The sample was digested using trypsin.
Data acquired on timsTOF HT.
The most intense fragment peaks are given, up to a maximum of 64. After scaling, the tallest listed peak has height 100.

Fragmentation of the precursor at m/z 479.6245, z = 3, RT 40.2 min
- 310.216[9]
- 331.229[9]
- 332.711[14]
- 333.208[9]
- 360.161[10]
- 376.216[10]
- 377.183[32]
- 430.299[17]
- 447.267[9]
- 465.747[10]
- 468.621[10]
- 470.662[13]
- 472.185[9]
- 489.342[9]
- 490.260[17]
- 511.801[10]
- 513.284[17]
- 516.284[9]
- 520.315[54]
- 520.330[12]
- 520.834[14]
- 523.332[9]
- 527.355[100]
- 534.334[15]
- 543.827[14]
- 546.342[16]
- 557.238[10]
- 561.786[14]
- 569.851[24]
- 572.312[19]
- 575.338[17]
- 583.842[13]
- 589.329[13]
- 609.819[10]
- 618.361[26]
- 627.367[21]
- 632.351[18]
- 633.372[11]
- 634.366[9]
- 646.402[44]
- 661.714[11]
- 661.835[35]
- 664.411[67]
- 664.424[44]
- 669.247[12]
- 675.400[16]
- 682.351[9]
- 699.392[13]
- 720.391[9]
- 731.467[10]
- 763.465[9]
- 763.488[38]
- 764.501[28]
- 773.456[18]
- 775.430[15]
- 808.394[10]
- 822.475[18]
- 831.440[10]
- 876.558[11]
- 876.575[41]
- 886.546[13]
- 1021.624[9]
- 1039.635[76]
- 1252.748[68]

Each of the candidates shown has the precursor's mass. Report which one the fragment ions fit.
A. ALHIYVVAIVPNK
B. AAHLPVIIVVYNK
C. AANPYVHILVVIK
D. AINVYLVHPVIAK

Option D.

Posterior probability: 99%
Annotation: y5 at 527.355 | y9 at 1039.635 | y11 at 1252.748 | y6 at 664.411 | y9++ at 520.315 | y8 at 876.575 | y7 at 763.488 | int(NVY) at 377.183 | y11-NH3++ at 618.361 | y10++ at 569.851 | b7 at 773.456 | y4 at 430.299 | int(YLVH) at 513.284 | y6++ at 332.711 | y9-NH3++ at 511.801 | y3 at 331.229